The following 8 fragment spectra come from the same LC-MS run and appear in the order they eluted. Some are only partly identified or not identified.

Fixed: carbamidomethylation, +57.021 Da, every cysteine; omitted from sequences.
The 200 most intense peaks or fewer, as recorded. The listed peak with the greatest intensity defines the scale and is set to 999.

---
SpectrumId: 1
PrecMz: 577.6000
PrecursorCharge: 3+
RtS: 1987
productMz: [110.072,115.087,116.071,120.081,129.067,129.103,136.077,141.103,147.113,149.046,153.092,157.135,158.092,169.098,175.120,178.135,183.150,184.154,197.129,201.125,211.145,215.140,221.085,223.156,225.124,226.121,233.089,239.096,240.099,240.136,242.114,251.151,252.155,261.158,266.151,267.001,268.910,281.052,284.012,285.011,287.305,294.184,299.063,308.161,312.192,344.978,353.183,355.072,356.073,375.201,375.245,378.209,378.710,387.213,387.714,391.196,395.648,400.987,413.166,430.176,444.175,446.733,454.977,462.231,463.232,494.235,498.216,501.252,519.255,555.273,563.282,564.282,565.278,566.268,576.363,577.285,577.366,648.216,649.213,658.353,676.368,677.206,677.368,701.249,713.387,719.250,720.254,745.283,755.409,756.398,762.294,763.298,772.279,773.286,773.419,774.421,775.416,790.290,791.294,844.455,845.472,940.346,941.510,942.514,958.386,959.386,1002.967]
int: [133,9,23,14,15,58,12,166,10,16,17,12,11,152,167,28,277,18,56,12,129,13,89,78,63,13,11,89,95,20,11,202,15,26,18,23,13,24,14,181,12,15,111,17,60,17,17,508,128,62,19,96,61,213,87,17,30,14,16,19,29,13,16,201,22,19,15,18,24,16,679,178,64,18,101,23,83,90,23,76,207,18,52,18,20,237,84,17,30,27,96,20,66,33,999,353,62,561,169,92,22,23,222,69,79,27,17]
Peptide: (carb)-PDASESCPAPLTTWR (probable, 90%)
Cleavages seen: 5 of 14
Protein: Calmodulin-regulated spectrin-associated protein 1 (CAMSAP1, Q5T5Y3)
Taxon: Homo sapiens
Peak assignments:
y4	563.282
y5	676.368
y6	773.419
y6++	387.213
y7	844.455
y8	941.510
y1-NH3	158.092
y5-H2O	658.353
y6-H2O	755.409
y6-NH3	756.398
y6-H2O++	378.209
y6-H2O++ isotope	378.710
y6++ isotope	387.714
y4 isotope	564.282
y5 isotope	677.368
y6 isotope	774.421
y8 isotope	942.514

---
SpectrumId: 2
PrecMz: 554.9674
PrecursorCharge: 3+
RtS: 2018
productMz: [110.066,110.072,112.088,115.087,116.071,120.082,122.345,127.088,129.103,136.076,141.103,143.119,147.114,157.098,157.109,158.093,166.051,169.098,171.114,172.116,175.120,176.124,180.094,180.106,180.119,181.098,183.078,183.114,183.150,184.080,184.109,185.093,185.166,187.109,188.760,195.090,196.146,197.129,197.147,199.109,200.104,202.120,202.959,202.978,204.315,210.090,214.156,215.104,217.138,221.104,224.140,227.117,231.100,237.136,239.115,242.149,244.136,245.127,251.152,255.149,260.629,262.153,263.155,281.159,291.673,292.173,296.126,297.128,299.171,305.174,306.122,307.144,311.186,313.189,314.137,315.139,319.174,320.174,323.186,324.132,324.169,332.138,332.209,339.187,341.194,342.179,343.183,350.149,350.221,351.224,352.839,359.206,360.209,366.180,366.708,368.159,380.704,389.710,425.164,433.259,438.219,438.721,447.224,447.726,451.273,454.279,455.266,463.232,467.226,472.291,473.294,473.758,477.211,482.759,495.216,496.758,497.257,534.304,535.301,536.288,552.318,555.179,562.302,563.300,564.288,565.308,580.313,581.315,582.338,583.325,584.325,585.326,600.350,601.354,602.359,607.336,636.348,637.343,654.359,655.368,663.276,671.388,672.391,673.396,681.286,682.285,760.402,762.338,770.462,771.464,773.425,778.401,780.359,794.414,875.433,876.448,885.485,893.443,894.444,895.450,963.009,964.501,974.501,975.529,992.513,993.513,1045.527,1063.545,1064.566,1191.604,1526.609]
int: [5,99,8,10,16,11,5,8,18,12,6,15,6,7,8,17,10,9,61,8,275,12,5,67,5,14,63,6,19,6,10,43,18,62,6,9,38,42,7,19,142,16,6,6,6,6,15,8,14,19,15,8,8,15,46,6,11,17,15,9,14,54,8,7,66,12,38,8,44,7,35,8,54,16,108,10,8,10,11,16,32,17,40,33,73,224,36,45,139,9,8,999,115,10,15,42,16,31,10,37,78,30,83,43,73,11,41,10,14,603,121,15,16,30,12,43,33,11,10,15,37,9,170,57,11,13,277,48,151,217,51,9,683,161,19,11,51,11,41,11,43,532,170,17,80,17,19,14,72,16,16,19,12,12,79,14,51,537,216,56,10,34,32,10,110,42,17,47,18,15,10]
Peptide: LVHTEPTDVAQLPSR (confident, 99%)
Cleavages seen: 12 of 14
Protein: Twinfilin-2 (TWF2, Q6IBS0)
Taxon: Homo sapiens
Peak assignments:
y1	175.120
y2	262.153
y3	359.206
y3++	180.106
y4	472.291
y5	600.350
y6	671.388
y7	770.462
y8	885.485
b3	350.221
b4	451.273
b5	580.313
b6++	339.187
b7++	389.710
b8	893.443
b8++	447.224
b9	992.513
b9++	496.758
b10	1063.545
b11	1191.604
y1-H2O	157.109
y1-NH3	158.093
y2-NH3	245.127
y3-H2O	341.194
y3-NH3	342.179
y4-H2O	454.279
y4-NH3	455.266
y5-H2O	582.338
y5-NH3	583.325
y5-H2O++	291.673
y6-NH3	654.359
b3-H2O	332.209
b4-H2O	433.259
b5-H2O	562.302
b7-H2O	760.402
b7-H2O++	380.704
b8-H2O	875.433
b8-H2O++	438.219
b9-H2O	974.501
a2	185.166
a5	552.318
internal VA-CO	143.119
internal PS-CO	157.098
internal VA	171.114
internal PT-H2O	181.098
internal PS	185.093
internal DV-CO	187.109
internal PT	199.109
internal AQ	200.104
internal QL-CO	214.156
internal DV	215.104
internal HT-H2O	221.104
internal TE	231.100
internal VH	237.136
internal HT	239.115
internal QL	242.149
internal PTD-H2O	296.126
internal VAQ	299.171
internal AQL	313.189
internal PTD	314.137
internal HTE-H2O	350.149
internal HTE	368.159
internal VHTE	467.226
imm(H)	110.072
imm(R-NH3)	112.088
internal VA isotope	172.116
y1 isotope	176.124
y2 isotope	263.155
y5-H2O++ isotope	292.173
internal PTD-H2O isotope	297.128
internal PTD isotope	315.139
y3-NH3 isotope	343.183
b3 isotope	351.224
y3 isotope	360.209
b8-H2O++ isotope	438.721
b8++ isotope	447.726
y4 isotope	473.294
b9++ isotope	497.257
b5 isotope	581.315
y5-NH3 isotope	584.325
y5-NH3 2nd isotope	585.326
y5 isotope	601.354
y5 2nd isotope	602.359
y6-NH3 isotope	655.368
y6 isotope	672.391
y6 2nd isotope	673.396
y7 isotope	771.464
b8 isotope	894.444
b8 2nd isotope	895.450
b9 isotope	993.513

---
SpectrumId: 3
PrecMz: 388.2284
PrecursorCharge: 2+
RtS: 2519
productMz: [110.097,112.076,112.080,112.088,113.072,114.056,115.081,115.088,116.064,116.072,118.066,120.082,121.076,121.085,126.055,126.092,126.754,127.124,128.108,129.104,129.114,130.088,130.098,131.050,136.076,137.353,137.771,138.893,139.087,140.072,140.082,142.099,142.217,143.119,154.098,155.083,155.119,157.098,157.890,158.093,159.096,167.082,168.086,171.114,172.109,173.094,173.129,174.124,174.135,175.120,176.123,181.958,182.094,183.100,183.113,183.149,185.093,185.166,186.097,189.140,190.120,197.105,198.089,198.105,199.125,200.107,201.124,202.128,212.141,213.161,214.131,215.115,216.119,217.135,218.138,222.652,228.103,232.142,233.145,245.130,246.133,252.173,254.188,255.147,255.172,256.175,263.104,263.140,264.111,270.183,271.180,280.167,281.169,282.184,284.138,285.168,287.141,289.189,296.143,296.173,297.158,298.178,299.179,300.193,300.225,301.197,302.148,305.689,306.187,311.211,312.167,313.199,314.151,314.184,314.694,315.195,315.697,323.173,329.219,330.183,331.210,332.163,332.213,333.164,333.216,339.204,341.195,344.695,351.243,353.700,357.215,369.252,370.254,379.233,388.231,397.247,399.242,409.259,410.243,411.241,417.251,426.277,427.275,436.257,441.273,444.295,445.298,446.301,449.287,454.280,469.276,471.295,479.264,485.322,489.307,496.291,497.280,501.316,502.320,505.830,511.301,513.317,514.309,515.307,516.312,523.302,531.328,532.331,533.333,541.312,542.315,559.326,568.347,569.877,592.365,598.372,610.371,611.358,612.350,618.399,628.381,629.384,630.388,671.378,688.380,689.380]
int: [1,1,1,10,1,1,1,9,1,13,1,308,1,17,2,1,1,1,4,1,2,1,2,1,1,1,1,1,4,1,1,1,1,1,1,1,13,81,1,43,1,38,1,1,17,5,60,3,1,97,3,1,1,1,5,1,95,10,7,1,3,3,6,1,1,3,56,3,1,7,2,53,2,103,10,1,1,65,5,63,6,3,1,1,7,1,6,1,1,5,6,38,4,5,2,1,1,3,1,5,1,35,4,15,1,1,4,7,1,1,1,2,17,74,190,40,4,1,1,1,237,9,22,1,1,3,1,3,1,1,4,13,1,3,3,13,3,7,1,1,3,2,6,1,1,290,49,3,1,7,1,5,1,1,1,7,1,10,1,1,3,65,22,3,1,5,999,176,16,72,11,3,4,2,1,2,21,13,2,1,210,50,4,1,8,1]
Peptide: FPSIVGR (confident, 99%)
Cleavages seen: 6 of 6
Peak assignments:
y1	175.120
y2	232.142
y3	331.210
y4	444.295
y4++	222.652
y5	531.328
y6	628.381
y6++	314.694
b2	245.130
b3	332.163
y1-NH3	158.093
y2-H2O	214.131
y2-NH3	215.115
y3-H2O	313.199
y3-NH3	314.184
y5-H2O	513.317
y6-H2O	610.371
y6-NH3	611.358
y6-H2O++	305.689
b3-H2O	314.151
a2	217.135
precursor++	388.231
internal VG-CO	129.104
internal VG	157.098
internal PS-H2O	167.082
internal SI-CO	173.129
internal SI-H2O	183.113
internal PS	185.093
internal IV-CO	185.166
internal SI	201.124
internal IV	213.161
internal IVG	270.183
internal PSI-H2O	280.167
internal SIV-H2O	282.184
internal PSI	298.178
internal SIV	300.193
internal SIVG	357.215
internal PSIV	397.247
imm(R-NH3)	112.088
imm(F)	120.082
imm(R)	129.114
imm(F) isotope	121.085
y1-NH3 isotope	159.096
internal PS-H2O isotope	168.086
internal SI-CO isotope	174.135
y1 isotope	176.123
internal PS isotope	186.097
internal SI isotope	202.128
y2-NH3 isotope	216.119
a2 isotope	218.138
y2 isotope	233.145
b2 isotope	246.133
internal PSI-H2O isotope	281.169
internal PSI isotope	299.179
internal SIV isotope	301.197
y6-H2O++ isotope	306.187
y6++ isotope	315.195
y6++ 2nd isotope	315.697
y3 isotope	332.213
b3 isotope	333.164
y3 2nd isotope	333.216
y4 isotope	445.298
y4 2nd isotope	446.301
y5 isotope	532.331
y5 2nd isotope	533.333
y6 isotope	629.384
y6 2nd isotope	630.388

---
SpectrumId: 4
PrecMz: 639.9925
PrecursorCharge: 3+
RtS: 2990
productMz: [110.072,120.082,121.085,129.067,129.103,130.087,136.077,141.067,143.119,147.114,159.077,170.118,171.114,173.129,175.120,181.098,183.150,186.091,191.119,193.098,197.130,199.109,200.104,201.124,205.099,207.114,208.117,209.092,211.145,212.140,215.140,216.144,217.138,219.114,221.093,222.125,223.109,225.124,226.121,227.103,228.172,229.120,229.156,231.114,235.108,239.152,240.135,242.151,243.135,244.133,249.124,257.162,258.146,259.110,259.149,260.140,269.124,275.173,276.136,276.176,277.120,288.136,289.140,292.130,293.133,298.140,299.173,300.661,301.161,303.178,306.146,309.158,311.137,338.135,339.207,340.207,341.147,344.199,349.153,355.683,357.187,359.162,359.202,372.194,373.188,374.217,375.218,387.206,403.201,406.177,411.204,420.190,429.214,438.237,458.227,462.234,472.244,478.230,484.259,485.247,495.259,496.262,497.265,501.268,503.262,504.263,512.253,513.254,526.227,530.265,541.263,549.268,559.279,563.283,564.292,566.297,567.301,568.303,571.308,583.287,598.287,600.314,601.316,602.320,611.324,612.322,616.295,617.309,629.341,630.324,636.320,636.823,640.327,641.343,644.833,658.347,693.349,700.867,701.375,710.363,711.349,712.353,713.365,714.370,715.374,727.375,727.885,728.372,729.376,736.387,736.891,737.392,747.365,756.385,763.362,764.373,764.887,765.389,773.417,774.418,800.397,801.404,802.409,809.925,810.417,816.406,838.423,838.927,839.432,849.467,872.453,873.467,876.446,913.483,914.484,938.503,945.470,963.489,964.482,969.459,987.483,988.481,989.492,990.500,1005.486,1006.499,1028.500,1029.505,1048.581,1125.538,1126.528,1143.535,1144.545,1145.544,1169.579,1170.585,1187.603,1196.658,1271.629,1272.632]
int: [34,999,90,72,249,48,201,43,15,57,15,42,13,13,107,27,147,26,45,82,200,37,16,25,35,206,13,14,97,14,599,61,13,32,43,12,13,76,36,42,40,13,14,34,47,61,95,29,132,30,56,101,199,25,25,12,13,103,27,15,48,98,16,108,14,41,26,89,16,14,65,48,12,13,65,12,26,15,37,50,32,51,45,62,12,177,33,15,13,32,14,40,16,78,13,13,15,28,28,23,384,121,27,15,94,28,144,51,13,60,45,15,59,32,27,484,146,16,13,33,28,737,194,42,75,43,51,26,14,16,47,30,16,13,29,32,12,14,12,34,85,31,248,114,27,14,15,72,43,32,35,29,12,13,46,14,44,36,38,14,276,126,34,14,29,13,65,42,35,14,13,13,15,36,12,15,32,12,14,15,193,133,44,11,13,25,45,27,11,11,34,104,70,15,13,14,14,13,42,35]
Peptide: ELFGTVKDDLSFAGYQK (confident, 99%)
Cleavages seen: 13 of 16
Protein: Twinfilin-2 (TWF2, Q6IBS0)
Taxon: Homo sapiens
Peak assignments:
y1	147.114
y2	275.173
y3	438.237
y4	495.259
y5	566.297
y6	713.365
y6++	357.187
y7	800.397
y8	913.483
y9	1028.500
y10	1143.535
y11	1271.629
y11++	636.320
y14++	764.887
y15++	838.423
b2	243.135
b9	1005.486
y1-H2O	129.103
y1-NH3	130.087
y2-H2O	257.162
y2-NH3	258.146
y4-NH3	478.230
y5-NH3	549.268
y13-H2O++	727.375
b2-H2O	225.124
b3-H2O	372.194
b4-H2O	429.214
b5-H2O	530.265
b8-H2O	872.453
b9-H2O	987.483
b11-H2O	1187.603
a2	215.140
internal AG	129.067
internal GT-H2O	141.067
internal GT	159.077
internal TV-CO	173.129
internal FA-CO	191.119
internal GY-CO	193.098
internal TV	201.124
internal FG	205.099
internal SF-CO	207.114
internal FA	219.114
internal GY	221.093
internal VK	228.172
internal DL	229.120
internal SF	235.108
internal FAG	276.136
internal FGT-H2O	288.136
internal YQ	292.130
internal FGT	306.146
internal GYQ	349.153
internal AGYQ	420.190
internal VKDD	458.227
internal KDDL	472.244
imm(F)	120.082
imm(Y)	136.077
imm(F) isotope	121.085
internal SF-CO isotope	208.117
a2 isotope	216.144
y2-NH3 isotope	259.149
y2 isotope	276.176
internal FGT-H2O isotope	289.140
internal YQ isotope	293.133
y4 isotope	496.262
y4 2nd isotope	497.265
y5 isotope	567.301
y5 2nd isotope	568.303
y11++ isotope	636.823
y6 isotope	714.370
y6 2nd isotope	715.374
y14++ isotope	765.389
y7 isotope	801.404
y7 2nd isotope	802.409
y15++ isotope	838.927
y15++ 2nd isotope	839.432
y8 isotope	914.484
b9-H2O isotope	988.481
b9-H2O 2nd isotope	989.492
b9-H2O 3rd isotope	990.500
y9 isotope	1029.505
y10 isotope	1144.545
y10 2nd isotope	1145.544
y11 isotope	1272.632

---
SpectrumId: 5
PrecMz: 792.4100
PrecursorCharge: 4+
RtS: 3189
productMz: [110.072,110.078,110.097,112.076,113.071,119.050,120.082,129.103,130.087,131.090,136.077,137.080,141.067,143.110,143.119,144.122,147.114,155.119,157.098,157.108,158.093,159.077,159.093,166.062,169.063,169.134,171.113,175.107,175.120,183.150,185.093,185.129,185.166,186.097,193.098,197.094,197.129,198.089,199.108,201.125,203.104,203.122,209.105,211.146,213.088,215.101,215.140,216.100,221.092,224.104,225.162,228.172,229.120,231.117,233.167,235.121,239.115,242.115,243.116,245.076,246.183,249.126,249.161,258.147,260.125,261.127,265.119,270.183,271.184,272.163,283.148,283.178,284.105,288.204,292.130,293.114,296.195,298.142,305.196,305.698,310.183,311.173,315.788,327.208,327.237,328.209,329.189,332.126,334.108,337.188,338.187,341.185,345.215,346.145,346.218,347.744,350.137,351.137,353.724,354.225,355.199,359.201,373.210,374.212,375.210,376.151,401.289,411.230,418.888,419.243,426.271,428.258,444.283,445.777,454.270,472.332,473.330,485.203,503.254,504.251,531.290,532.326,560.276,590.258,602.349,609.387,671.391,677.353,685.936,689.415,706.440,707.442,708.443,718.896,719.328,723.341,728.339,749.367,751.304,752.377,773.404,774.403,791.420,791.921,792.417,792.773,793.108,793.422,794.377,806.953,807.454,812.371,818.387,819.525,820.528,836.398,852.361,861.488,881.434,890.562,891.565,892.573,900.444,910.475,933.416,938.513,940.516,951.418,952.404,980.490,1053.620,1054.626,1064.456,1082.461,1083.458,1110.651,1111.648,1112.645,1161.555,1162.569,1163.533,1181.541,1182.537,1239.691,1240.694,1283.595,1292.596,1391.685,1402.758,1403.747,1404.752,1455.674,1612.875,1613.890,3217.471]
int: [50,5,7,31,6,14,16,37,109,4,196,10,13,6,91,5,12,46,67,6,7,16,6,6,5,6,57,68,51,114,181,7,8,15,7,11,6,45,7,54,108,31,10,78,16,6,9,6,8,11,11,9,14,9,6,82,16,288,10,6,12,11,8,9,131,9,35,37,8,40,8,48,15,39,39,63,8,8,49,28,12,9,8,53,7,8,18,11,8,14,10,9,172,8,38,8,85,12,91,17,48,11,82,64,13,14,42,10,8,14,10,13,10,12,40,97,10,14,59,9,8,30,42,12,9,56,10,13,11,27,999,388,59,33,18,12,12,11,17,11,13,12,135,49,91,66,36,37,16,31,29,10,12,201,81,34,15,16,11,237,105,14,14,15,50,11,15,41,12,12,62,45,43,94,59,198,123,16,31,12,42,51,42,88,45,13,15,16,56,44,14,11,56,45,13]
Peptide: PKPASTPVIFAGGQAYTIQ(deam)GQYAIPHPDQL (unlikely, 15%); or PKPASTPVIFAGGQAYTIQGQYAIPHPDQ(deam)L (unlikely, 15%); or PKPASTPVIFAGGQ(deam)AYTIQGQYAIPHPDQL (unlikely, 10%); or PKPASTPVIFAGGQAYTIQGQ(deam)YAIPHPDQL (unlikely, 10%); or another sequence or form (possible, 50%)
The fragments leave the site open.
Peak assignments (top candidate):
b3-H2O	305.196
b6-NH3++	283.148
imm(H)	110.072
imm(F)	120.082
imm(Y)	136.077
imm(Y) isotope	137.080

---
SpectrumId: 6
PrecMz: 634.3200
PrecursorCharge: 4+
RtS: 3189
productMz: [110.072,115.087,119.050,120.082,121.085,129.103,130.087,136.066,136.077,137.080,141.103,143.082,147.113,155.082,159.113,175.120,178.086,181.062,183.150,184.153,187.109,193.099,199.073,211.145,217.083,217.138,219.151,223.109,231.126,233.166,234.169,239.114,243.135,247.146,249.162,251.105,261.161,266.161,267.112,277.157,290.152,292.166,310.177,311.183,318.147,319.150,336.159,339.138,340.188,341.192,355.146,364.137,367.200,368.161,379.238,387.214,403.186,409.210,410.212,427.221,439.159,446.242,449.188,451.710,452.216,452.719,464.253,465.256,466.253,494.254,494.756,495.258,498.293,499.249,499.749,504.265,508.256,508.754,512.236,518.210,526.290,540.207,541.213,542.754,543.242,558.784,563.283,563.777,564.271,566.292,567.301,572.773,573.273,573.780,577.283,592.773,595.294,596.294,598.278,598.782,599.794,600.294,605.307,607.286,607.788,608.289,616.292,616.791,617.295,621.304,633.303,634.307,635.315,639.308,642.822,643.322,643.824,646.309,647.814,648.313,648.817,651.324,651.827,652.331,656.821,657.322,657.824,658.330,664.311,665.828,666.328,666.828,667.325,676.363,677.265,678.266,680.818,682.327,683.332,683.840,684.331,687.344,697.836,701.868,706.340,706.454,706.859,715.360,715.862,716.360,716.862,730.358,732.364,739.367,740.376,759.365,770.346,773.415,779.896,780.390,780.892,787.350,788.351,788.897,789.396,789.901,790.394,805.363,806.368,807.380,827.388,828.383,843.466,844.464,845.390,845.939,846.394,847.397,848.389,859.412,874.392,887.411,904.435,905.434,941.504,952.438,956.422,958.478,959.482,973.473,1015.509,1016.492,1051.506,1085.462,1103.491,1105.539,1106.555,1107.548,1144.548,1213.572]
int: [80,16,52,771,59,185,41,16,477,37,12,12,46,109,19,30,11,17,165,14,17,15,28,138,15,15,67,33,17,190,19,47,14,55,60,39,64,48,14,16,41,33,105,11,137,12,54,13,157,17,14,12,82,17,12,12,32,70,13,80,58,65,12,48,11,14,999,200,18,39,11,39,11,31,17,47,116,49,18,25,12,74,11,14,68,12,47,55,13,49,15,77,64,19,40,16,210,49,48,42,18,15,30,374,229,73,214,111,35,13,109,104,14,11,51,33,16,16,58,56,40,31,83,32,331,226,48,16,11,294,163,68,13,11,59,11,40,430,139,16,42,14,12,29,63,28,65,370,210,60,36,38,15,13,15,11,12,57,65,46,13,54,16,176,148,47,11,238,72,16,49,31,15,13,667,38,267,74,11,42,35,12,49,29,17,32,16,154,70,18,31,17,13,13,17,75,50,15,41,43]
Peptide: KHTHEGDPLESVVFIYSMPGYK (confident, 99%)
Cleavages seen: 17 of 21
Protein: Twinfilin-2 (TWF2, Q6IBS0)
Taxon: Homo sapiens
Peak assignments:
y1	147.113
y2	310.177
y3	367.200
y4	464.253
y5	595.294
y6	682.327
y7	845.390
y8	958.478
y9	1105.539
b2	266.161
b4	504.265
b7	805.363
b7++	403.186
b8++	451.710
b9	1015.509
b9++	508.256
b10	1144.548
b10++	572.773
b11++	616.292
b12++	665.828
b13++	715.360
b14++	788.897
y1-H2O	129.103
y1-NH3	130.087
y2-H2O	292.166
y4-H2O	446.242
y6-H2O	664.311
y7-H2O	827.388
y12-NH3++	687.344
b7-H2O	787.350
b9-H2O++	499.249
b10-H2O++	563.777
b10-NH3++	564.271
b11-H2O	1213.572
b11-H2O++	607.286
b12-H2O++	656.821
b13-NH3++	706.859
b14-H2O++	779.896
internal PG	155.082
internal SV-CO	159.113
internal PL-CO	183.150
internal SV	187.109
internal ES-H2O	199.073
internal PL	211.145
internal ES	217.083
internal VF-CO	219.151
internal YS-CO	223.109
internal FI-CO	233.166
internal HT	239.114
internal LE	243.135
internal VF	247.146
internal IY-CO	249.162
internal YS	251.105
internal FI	261.161
internal HE	267.112
internal IY	277.157
internal PGY	318.147
internal PLE	340.188
internal THE	368.161
internal PLES	427.221
internal HEGD	439.159
internal MPGY	449.188
internal PLESV	526.290
imm(H)	110.072
imm(F)	120.082
imm(Y)	136.077
imm(F) isotope	121.085
imm(Y) isotope	137.080
internal PL-CO isotope	184.153
internal FI-CO isotope	234.169
y2 isotope	311.183
internal PGY isotope	319.150
internal PLE isotope	341.192
b8++ isotope	452.216
y4 isotope	465.256
b9-H2O++ isotope	499.749
b9++ isotope	508.754
b10++ isotope	573.273
y5 isotope	596.294
b11-H2O++ isotope	607.788
b11-H2O++ 2nd isotope	608.289
b11++ isotope	616.791
b11++ 2nd isotope	617.295
b12-H2O++ isotope	657.322
b12-H2O++ 2nd isotope	657.824
b12-H2O++ 3rd isotope	658.330
b12++ isotope	666.328
b12++ 2nd isotope	666.828
b12++ 3rd isotope	667.325
y6 isotope	683.332
y6 2nd isotope	684.331
b13++ isotope	715.862
b13++ 2nd isotope	716.360
b13++ 3rd isotope	716.862
b7-H2O isotope	788.351
b14++ isotope	789.396
b14++ 2nd isotope	789.901
b7 isotope	806.368
y7 isotope	846.394
y7 2nd isotope	847.397
y8 isotope	959.482

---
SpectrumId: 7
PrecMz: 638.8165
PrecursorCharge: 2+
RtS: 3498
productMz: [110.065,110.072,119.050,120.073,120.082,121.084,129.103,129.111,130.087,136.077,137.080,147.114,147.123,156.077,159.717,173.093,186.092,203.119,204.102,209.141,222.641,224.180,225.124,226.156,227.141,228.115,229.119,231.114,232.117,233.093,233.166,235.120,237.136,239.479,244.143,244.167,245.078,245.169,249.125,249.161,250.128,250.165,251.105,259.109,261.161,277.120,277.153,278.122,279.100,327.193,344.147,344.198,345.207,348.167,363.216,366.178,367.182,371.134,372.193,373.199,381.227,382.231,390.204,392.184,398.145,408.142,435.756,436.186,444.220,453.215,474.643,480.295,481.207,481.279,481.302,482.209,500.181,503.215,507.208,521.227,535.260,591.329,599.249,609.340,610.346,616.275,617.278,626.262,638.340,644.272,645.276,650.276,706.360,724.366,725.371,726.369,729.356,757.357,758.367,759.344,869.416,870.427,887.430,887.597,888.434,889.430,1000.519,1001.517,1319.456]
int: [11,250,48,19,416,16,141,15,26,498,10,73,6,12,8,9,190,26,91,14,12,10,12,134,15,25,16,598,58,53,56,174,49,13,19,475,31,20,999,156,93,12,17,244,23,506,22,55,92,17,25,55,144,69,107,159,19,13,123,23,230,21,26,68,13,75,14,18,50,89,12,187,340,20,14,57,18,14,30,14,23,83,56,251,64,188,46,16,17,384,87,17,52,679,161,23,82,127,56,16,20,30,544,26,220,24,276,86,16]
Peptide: EFLYDEVHPK (confident, 99%)
Cleavages seen: 8 of 9
Protein: Twinfilin-2 (TWF2, Q6IBS0)
Taxon: Homo sapiens
Peak assignments:
y1	147.114
y2	244.167
y3	381.227
y4	480.295
y5	609.340
y6	724.366
y7	887.430
y7++	444.220
y8	1000.519
b2	277.120
b3	390.204
y1-H2O	129.103
y1-NH3	130.087
y2-H2O	226.156
y2-NH3	227.141
y3-H2O	363.216
y5-H2O	591.329
y6-H2O	706.360
y7-H2O	869.416
b2-H2O	259.109
b3-H2O	372.193
b4-H2O	535.260
a2	249.125
internal VH-CO	209.141
internal EV	229.119
internal FL-CO	233.166
internal HP	235.120
internal VH	237.136
internal DE	245.078
internal YD-CO	251.105
internal FL	261.161
internal YD	279.100
internal DEV	344.147
internal EVH-H2O	348.167
internal EVH	366.178
internal LYD	392.184
internal YDE	408.142
internal DEVH	481.207
internal YDEV	507.208
internal LYDE	521.227
imm(H)	110.072
imm(F)	120.082
imm(Y)	136.077
imm(F) isotope	121.084
imm(Y) isotope	137.080
y2 isotope	245.169
a2 isotope	250.128
b2 isotope	278.122
internal EVH isotope	367.182
b3-H2O isotope	373.199
y3 isotope	382.231
y4 isotope	481.302
internal DEVH isotope	482.209
y5 isotope	610.346
y6 isotope	725.371
y6 2nd isotope	726.369
y7 isotope	888.434
y7 2nd isotope	889.430
y8 isotope	1001.517

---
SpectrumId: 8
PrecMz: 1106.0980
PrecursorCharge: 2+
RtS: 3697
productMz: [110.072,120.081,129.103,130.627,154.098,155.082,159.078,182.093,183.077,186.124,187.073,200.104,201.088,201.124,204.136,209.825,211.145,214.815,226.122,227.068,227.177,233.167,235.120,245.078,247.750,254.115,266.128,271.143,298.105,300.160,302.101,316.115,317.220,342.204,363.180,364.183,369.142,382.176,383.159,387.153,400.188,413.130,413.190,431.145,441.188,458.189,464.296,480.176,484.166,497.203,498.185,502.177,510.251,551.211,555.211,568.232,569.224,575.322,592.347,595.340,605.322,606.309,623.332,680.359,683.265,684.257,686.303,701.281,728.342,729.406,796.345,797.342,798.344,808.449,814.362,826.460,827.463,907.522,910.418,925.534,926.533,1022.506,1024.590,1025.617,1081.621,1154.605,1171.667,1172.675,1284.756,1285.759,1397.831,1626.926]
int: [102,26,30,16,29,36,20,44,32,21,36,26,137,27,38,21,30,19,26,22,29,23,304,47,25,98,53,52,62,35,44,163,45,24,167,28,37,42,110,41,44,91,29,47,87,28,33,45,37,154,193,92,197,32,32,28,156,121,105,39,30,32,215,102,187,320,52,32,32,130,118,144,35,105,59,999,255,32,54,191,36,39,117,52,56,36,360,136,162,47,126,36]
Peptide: QAAEDADILIFVVPHQFIGK (confident, 99%)
Cleavages seen: 15 of 19
Protein: Glycerol-3-phosphate dehydrogenase [NAD(+)], cytoplasmic (GPD1, P21695)
Taxon: Homo sapiens
Peak assignments:
y2	204.136
y3	317.220
y4	464.296
y5	592.347
y6	729.406
y7	826.460
y8	925.534
y9	1024.590
y10	1171.667
y11	1284.756
y12	1397.831
b2	200.104
b3	271.143
b4	400.188
b7	701.281
b8	814.362
y1-H2O	129.103
y2-H2O	186.124
y5-NH3	575.322
b2-H2O	182.093
b2-NH3	183.077
b3-NH3	254.115
b4-H2O	382.176
b4-NH3	383.159
b5-H2O	497.203
b5-NH3	498.185
b6-H2O	568.232
b6-NH3	569.224
b7-H2O	683.265
b7-NH3	684.257
b8-H2O	796.345
b8-NH3	797.342
b9-NH3	910.418
b10-H2O	1022.506
internal DA-CO	159.078
internal DA	187.073
internal AE	201.088
internal ED-H2O	227.068
internal IL	227.177
internal PH	235.120
internal ED	245.078
internal HQ	266.128
internal AED-H2O	298.105
internal ADI	300.160
internal DAD	302.101
internal AED	316.115
internal DIL	342.204
internal PHQ	363.180
internal AAED	387.153
internal EDAD	431.145
internal PHQF	510.251
internal PHQFI	623.332
internal PHQFIG	680.359
imm(H)	110.072
imm(F)	120.081
internal PHQ isotope	364.183
b8-NH3 isotope	798.344
y7 isotope	827.463
y8 isotope	926.533
y10 isotope	1172.675
y11 isotope	1285.759

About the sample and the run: The analysed material came from Homo sapiens. The method of fragmentation was HCD.